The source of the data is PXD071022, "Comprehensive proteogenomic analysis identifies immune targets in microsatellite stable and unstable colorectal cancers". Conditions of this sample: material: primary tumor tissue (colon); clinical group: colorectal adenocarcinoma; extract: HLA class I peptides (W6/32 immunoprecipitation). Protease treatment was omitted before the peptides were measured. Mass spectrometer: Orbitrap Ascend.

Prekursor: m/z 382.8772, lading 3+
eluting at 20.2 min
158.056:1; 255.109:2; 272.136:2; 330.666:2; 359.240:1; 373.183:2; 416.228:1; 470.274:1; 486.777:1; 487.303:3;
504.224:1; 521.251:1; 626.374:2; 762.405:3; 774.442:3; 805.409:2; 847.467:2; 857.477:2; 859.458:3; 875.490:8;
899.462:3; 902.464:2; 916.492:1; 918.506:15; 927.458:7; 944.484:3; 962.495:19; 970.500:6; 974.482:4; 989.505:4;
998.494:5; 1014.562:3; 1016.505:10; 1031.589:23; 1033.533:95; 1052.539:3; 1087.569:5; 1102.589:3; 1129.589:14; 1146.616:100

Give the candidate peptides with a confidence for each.
- DRTMRQRAL (firm, 99%)

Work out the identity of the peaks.
b(2)-NH3+ 255.109 | b(2)+ 272.136 | b(5)++ 330.666 | y(3)+ 359.240 | b(3)+ 373.183 | y(4)-NH3+ 470.274 | y(4)+ 487.303 | b(4)+ 504.224 | y(5)-NH3+ 626.374 | y(6)+ 774.442 | y(7)-H2O+ 857.477 | y(7)+ 875.490 | a(7)+ 916.492 | b(7)-NH3+ 927.458 | b(7)+ 944.484 | b(8)-NH3+ 998.494 | y(8)-NH3+ 1014.562 | y(8)+ 1031.589 | precursor+ 1146.616

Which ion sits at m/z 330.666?
m/z 330.666, ion b(5)++, the first 5 residues (DRTMR), charge 2+.

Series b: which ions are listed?
b2, b3, b4, b5 and b7.

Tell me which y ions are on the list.
y3, y4, y6, y7 and y8.

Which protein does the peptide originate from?
Purine nucleoside phosphorylase (PNP, P00491), residues 167 to 175.